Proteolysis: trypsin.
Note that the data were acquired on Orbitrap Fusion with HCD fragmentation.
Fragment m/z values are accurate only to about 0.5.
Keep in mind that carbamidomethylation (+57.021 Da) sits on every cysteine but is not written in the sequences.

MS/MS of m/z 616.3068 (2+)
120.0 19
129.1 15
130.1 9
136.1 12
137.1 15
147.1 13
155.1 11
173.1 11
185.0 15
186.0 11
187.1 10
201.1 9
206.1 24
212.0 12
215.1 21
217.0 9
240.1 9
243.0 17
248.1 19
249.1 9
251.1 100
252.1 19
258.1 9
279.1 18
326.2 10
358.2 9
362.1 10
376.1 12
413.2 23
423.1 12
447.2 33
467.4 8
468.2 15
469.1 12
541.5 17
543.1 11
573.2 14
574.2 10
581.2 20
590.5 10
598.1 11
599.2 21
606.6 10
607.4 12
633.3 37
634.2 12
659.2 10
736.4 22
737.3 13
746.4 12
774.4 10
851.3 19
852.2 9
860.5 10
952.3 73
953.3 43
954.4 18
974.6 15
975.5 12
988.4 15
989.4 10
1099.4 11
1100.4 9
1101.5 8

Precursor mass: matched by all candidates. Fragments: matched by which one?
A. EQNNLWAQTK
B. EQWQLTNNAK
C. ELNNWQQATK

A fits best. Compare the matched b and y ions: 10 for A, 3 for B and 5 for C.

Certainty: 99%
Peak assignments:
129.1 → y1-H2O
147.1 → y1
240.1 → b2-H2O
248.1 → y2
258.1 → b2
358.2 → y3-H2O
376.1 → y3
447.2 → y4
468.2 → b4-H2O
581.2 → b5-H2O
599.2 → b5
607.4 → precursor-H2O(2+)
633.3 → y5
634.2 → y5 13C
746.4 → y6
860.5 → y7
974.6 → y8